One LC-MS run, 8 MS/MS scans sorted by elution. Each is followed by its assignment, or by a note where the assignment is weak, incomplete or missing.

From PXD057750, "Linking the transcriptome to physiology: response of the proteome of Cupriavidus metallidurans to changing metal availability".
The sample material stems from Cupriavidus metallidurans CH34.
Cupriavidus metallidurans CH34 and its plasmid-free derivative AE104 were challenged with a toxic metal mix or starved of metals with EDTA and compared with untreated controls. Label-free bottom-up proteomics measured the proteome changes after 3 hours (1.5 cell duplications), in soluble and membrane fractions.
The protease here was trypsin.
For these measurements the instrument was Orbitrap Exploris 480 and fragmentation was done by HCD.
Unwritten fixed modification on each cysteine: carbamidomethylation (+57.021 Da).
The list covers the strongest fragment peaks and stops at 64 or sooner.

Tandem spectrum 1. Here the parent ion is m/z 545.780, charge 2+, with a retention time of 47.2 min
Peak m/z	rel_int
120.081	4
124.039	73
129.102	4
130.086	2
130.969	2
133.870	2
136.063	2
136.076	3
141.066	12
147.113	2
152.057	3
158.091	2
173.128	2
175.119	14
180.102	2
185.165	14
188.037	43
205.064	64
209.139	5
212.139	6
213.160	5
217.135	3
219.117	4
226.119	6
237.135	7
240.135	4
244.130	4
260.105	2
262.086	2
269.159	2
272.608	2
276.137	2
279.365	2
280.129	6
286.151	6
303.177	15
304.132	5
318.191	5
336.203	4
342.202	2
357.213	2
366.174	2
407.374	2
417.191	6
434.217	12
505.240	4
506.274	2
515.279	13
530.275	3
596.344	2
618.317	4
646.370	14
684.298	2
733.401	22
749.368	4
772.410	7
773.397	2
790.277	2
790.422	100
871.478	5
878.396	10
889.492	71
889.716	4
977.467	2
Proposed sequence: IVEMLSDQR
Probability correct: 90%
Explained intensity: 13%
Bonds covered: 7 of 8
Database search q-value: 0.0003
Order not shown by the fragments: S6-D7
Identified fragments: 175.119 y(1), 303.177 y(2), 505.240 y(4), 618.317 y(5), 749.368 y(6), 878.396 y(7), 977.467 y(8), 213.160 b(2), 342.202 b(3), 158.091 y(1)-NH3, 286.151 y(2)-NH3, 366.174 y(6)-H2O 2+, 185.165 a(2)

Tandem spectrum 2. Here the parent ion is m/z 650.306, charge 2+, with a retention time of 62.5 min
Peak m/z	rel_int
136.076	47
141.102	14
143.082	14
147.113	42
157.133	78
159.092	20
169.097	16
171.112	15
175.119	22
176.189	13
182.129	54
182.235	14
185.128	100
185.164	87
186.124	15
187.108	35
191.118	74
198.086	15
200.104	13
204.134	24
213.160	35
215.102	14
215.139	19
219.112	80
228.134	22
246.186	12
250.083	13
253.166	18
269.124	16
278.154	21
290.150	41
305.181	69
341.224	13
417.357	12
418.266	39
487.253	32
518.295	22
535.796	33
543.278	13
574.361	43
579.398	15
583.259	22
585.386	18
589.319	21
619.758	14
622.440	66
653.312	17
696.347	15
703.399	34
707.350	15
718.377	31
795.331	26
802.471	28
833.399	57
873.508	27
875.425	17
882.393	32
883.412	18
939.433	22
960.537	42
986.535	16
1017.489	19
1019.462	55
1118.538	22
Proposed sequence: AFAAGADISM(+15.99)MAK
Probability correct: 50%
Could also be: AFAAGADISMM(+15.99)AK, probability 45%
Identified fragments, assuming the first: 147.113 y(1), 583.259 y(5), 696.347 y(6), 882.393 y(8), 939.433 y(9), 219.112 b(2), 290.150 b(3), 875.425 y(9)-CH4SO, 191.118 a(2)

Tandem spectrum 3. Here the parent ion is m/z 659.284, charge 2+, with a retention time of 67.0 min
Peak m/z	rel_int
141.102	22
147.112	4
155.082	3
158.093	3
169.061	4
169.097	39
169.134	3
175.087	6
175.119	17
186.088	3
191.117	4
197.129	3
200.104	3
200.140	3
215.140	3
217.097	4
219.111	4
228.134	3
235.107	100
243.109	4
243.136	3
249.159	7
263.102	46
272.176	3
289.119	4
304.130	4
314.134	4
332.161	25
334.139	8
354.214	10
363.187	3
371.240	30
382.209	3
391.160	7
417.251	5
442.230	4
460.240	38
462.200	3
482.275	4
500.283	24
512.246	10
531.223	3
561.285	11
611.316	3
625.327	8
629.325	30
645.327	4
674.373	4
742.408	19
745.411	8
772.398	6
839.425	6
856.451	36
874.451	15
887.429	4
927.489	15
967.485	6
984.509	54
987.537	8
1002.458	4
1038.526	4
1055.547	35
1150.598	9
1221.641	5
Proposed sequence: EGEDDFLSSYR
Probability correct: 90%
Explained intensity: 7%
Bonds covered: 6 of 10
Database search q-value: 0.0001
Order not shown by the fragments: E1-E3, S8-Y10
Identified fragments: 175.119 y(1), 512.246 y(4), 625.327 y(5), 772.398 y(6), 887.429 y(7), 1002.458 y(8), 158.093 y(1)-NH3, 169.061 b(2)-H2O
Likely also present: DFAGANLEEPVR (2+), giving 263.102 b(2), 334.139 b(3), 371.240 y(3), 391.160 b(4), 462.200 b(5), 500.283 y(4), 629.325 y(5), 742.408 y(6), 856.451 y(7), 927.489 y(8), 984.509 y(9), 1055.547 y(10)

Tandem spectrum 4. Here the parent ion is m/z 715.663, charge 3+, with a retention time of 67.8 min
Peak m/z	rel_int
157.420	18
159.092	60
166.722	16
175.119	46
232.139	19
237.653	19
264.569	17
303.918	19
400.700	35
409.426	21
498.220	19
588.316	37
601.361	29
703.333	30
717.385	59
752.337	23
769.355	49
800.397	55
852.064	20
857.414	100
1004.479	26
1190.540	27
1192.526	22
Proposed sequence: QRPEGSNWGEFGPDDQLGR
Probability correct: 99%
Explained intensity: 69%
Bonds covered: 9 of 18
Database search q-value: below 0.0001
Order not shown by the fragments: Q1-N7, G9-E10, D15-L17
Identified fragments: 175.119 y(1), 232.139 y(2), 588.316 y(5), 703.333 y(6), 800.397 y(7), 400.700 y(7) 2+, 857.414 y(8), 1004.479 y(9), 1190.540 y(11), 769.355 b(7), 752.337 b(7)-NH3, 498.220 b(9)-NH3 2+, 159.092 W immonium

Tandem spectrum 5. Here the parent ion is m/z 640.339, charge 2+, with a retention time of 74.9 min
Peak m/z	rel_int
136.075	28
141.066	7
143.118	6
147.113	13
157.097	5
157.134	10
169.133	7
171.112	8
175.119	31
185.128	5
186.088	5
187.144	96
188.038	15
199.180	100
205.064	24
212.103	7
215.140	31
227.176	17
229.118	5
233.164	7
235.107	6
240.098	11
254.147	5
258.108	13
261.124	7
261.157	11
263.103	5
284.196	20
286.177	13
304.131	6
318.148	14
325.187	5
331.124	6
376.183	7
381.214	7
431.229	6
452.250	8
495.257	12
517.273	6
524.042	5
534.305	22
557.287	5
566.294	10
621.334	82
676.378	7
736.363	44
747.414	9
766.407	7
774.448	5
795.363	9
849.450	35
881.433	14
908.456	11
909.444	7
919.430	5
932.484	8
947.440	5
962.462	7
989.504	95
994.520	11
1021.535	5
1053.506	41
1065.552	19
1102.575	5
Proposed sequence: LIGM(+15.99)LDSPYVR
Probability correct: 99%
Explained intensity: 56%
Bonds covered: 7 of 10
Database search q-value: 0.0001
Order not shown by the fragments: P8-V10
Identified fragments: 175.119 y(1), 534.305 y(4), 621.334 y(5), 736.363 y(6), 849.450 y(7), 1053.506 y(9), 227.176 b(2), 284.196 b(3), 431.229 b(4), 517.273 y(4)-NH3, 932.484 y(8)-CH4SO, 989.504 y(9)-CH4SO, 199.180 a(2), 143.118 internal-IG-CO, 171.112 internal-IG, 205.064 internal-GM(+15.99), 229.118 internal-LD, 261.124 internal-PY, 318.148 internal-IGM(+15.99), 136.075 Y immonium

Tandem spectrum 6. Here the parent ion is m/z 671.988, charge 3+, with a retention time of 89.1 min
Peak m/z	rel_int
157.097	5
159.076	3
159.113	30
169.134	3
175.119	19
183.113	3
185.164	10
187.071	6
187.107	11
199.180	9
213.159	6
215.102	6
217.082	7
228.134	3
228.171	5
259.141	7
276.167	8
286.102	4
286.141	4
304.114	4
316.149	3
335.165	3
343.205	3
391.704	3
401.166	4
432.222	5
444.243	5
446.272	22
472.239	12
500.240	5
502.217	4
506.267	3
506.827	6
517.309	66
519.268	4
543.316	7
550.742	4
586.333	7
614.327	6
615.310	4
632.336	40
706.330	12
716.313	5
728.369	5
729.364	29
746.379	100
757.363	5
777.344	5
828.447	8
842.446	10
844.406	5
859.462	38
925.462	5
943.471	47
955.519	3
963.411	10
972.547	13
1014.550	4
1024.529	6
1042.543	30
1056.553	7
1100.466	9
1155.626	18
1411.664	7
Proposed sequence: SVTDSLPTIHWTEDGAER
Probability correct: 90%
Explained intensity: 15%
Bonds covered: 7 of 17
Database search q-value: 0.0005
Order not shown by the fragments: S1-V2, T3-L6, P7-I9, T12-D14, G15-E17
Identified fragments: 175.119 y(1), 432.222 y(4), 777.344 y(7), 963.411 y(8), 1100.466 y(9), 550.742 y(9) 2+, 1411.664 y(12), 706.330 y(12) 2+, 187.107 b(2), 159.113 a(2)

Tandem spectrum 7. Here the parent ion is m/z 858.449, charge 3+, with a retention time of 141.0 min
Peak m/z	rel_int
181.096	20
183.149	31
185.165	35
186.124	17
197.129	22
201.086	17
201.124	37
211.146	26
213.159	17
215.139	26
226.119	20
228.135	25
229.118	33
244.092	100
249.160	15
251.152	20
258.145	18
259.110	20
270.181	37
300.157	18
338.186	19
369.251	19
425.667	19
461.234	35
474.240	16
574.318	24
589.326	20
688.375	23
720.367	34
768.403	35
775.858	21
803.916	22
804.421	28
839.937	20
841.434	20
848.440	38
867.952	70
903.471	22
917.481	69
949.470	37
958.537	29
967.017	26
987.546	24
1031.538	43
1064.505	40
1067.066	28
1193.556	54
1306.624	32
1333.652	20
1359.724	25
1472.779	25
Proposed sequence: IGVLVGSGIGGLPM(+15.99)IEDTQMTLAER
Probability correct: 90%
Explained intensity: 21%
Bonds covered: 8 of 24
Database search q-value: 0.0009
Order not shown by the fragments: I1-V3, L4-L12, P13-M14, T18-Q19, T21-R25
Identified fragments: 589.326 y(5), 720.367 y(6), 949.470 y(8), 1064.505 y(9), 1193.556 y(10), 1306.624 y(11), 775.858 y(13) 2+, 270.181 b(3), 228.135 internal-GIG, 258.145 internal-SGI

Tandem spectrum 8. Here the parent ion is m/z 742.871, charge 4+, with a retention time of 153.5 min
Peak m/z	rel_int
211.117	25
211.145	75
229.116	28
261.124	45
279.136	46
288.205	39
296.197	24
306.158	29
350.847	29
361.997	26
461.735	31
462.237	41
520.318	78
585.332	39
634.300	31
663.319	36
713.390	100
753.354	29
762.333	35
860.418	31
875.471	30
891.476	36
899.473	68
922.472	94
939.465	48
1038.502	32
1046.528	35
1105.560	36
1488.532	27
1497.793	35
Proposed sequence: KMQMGGEYLSAFTVGDQLLWGAAEPLR
Probability correct: 60%
Could also be: other, probability 40%
Identified fragments: 288.205 y(2), 585.332 y(5), 713.390 y(7), 899.473 y(8), 922.472 y(17) 2+, 762.333 b(7)